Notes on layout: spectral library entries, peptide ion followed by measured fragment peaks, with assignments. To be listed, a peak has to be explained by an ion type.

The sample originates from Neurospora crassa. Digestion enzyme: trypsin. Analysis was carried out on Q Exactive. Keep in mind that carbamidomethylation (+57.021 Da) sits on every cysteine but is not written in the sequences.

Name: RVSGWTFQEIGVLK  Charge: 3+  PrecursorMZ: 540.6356
101.072 / 5.3 (imm. Q); 120.081 / 100.0 (b2-17(2+)); 129.103 / 33.8 (y1-18); 130.087 / 11.8 (y1-17); 147.113 / 18.3 (y1); 159.092 / 14.0 (imm. W); 260.197 / 16.7 (y2); 400.232 / 5.8 (b4); 416.288 / 10.5 (y4); 529.375 / 7.7 (y5);
558.314 / 11.5 (a5); 586.313 / 10.2 (b5); 658.411 / 9.8 (y6); 669.347 / 12.8 (b6-18); 687.359 / 14.4 (b6); 769.448 / 5.6 (y7-17); 786.468 / 3.9 (y7)
Confidence in the match: confident, 99%

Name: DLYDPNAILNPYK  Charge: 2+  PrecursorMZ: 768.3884
129.103 / 9.2 (y1-18); 130.087 / 4.0 (y1-17); 136.076 / 70.8 (imm. Y); 147.113 / 8.9 (y1); 199.181 / 4.0 (int IL-28); 201.124 / 100.0 (a2); 212.104 / 16.6 (int PN); 227.176 / 5.0 (int IL); 229.119 / 25.3 (b2); 233.129 / 7.0 (int PY-28);
251.103 / 3.4 (int YD-28); 261.124 / 4.4 (int PY); 279.098 / 9.1 (int YD); 283.141 / 23.1 (int PNA); 310.177 / 7.9 (y2); 396.226 / 11.4 (int PNAI); 398.167 / 9.4 (int DPNA); 407.230 / 31.8 (y3); 504.246 / 8.0 (y4-17); 509.309 / 5.6 (int PNAIL);
515.289 / 4.9 (y9(2+)); 521.274 / 15.7 (y4); 623.353 / 6.5 (int PNAILN); 634.355 / 13.1 (y5); 747.441 / 8.7 (y6); 818.477 / 8.8 (y7); 932.519 / 6.5 (y8); 1029.574 / 22.7 (y9); 1144.589 / 4.2 (y10)
Confidence in the match: confident, 99%

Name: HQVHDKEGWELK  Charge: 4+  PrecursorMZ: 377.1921
102.056 / 7.1 (imm. E); 110.072 / 100.0 (imm. H); 129.103 / 48.1 (y1-18); 130.087 / 25.2 (y1-17); 147.113 / 28.2 (y1); 159.092 / 17.3 (imm. W); 209.141 / 1.6 (int VH-28); 237.136 / 8.8 (int VH); 248.115 / 2.4 (b2-18); 249.099 / 7.3 (b2-17);
251.630 / 5.7 (b4(2+)); 253.094 / 1.8 (int HD); 260.197 / 9.0 (y2); 266.126 / 13.9 (b2); 309.142 / 4.3 (b5(2+)); 347.182 / 8.9 (b3-18); 365.194 / 9.4 (b3); 371.231 / 11.0 (y3-18); 428.707 / 2.0 (b7-18(2+))
Confidence in the match: confident, 99%